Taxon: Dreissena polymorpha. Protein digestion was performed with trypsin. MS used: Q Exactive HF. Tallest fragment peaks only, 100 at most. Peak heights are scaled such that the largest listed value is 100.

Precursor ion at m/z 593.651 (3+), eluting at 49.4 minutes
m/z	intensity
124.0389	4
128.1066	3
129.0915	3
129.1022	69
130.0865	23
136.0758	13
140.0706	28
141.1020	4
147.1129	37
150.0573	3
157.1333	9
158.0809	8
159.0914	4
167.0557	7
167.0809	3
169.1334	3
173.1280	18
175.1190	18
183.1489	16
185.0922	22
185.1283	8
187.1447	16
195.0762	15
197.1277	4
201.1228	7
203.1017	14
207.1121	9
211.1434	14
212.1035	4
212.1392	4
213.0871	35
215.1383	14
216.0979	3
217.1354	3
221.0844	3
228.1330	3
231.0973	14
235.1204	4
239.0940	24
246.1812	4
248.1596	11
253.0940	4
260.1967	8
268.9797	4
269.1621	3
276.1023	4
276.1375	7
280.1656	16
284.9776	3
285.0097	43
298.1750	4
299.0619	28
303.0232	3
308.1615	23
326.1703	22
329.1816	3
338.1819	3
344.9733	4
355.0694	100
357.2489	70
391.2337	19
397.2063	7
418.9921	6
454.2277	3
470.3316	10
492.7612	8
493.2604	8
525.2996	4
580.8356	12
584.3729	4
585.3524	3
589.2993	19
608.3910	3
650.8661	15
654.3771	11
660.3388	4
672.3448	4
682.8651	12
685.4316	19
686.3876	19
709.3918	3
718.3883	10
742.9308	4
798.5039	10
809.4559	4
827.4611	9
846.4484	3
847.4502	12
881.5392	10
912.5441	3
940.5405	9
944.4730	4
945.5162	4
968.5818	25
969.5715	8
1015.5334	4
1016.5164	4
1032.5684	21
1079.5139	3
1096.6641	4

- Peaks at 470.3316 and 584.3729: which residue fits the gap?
  That is a gap of 114.0413, so it matches asparagine (N) (residue mass 114.0429).

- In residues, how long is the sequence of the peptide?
  Its length is 16 residues.

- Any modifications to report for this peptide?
  Yes. On the peptide: oxidation on M6 and oxidation on M9.

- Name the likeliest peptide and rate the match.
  {"ETLAGM[Oxidation]KSM[Oxidation]ITNLPLK": "99%"}

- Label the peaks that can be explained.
  129.1022: y1-H2O
130.0865: y1-NH3
147.1129: y1
203.1017: a2
213.0871: b2-H2O
231.0973: b2
260.1967: y2
276.1023: internal-AGM[Oxidation]
326.1703: b3-H2O
329.1816: internal-ITN
357.2489: y3
397.2063: b4-H2O
454.2277: b5-H2O
470.3316: y4
580.8356: y10++
584.3729: y5
650.8661: y12-CH4SO++
682.8651: y12++
685.4316: y6
686.3876: y13-CH4SO++
709.3918: y13-H2O++
718.3883: y13++
798.5039: y7
881.5392: y8-CH4SO
1015.5334: y9-NH3
1032.5684: y9
1096.6641: y10-CH4SO

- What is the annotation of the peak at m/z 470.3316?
  Peak at m/z 470.3316, assigned y4: the last 4 residues (LPLK), charge 1+.

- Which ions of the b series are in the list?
  b2.